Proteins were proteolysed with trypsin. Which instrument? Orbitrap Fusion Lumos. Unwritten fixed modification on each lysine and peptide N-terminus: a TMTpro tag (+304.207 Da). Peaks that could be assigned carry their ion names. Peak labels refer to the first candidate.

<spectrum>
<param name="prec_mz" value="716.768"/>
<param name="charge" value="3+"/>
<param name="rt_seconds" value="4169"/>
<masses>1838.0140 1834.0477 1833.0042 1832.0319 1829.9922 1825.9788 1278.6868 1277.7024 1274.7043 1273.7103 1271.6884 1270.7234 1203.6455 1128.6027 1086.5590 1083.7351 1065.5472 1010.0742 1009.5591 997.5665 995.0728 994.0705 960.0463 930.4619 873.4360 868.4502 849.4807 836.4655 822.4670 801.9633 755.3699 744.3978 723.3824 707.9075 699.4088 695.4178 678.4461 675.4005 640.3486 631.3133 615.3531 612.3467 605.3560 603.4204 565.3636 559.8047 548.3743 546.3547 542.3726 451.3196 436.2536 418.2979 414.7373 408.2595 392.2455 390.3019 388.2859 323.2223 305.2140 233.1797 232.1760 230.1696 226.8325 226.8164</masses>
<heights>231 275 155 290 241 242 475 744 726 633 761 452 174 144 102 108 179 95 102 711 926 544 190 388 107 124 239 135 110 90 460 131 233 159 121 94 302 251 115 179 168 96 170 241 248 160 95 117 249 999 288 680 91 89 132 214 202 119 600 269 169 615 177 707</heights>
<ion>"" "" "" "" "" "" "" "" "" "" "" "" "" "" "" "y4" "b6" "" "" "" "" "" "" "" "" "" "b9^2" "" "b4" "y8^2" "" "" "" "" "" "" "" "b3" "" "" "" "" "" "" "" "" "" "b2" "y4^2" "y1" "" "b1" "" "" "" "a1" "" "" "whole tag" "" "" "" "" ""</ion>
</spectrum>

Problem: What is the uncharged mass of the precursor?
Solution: Neutral mass: 2147.282 Da; formula: (m/z − 1.00728) × 3.

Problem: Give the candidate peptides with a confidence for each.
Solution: LQEFQDSLKK (confidence 95%)
Likely co-fragmented peptide: DTTTIIDGVGEEAAIQGR [z=3] - y6 615.3531, b4 723.3824, y7 744.3978, b5 836.4655, y8 873.4360, y9 930.4619, y11 1086.5590